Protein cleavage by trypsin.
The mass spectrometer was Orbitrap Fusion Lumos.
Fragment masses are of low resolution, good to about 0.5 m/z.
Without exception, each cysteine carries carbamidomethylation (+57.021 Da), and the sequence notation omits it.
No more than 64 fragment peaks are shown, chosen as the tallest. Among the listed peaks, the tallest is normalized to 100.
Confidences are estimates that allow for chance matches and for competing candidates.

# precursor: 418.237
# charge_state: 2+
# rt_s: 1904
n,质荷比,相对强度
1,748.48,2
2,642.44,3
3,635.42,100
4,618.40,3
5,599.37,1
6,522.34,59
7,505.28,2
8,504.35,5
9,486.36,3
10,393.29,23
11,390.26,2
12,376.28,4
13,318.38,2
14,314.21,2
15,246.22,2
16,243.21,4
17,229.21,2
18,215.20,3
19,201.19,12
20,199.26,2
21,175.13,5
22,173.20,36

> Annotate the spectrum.
175.13 -> y1 +R; 246.22 -> y2 +A; 393.29 -> y3 +F; 522.34 -> y4 +E; 635.42 -> y5 +I; 318.38 -> y5++; 201.19 -> b2 +SL; 229.21 -> y2-NH3; 376.28 -> y3-NH3; 504.35 -> y4-H2O; 618.40 -> y5-NH3; 173.20 -> a2

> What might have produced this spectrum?
- SLIEFAR | 99%

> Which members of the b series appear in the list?
b2.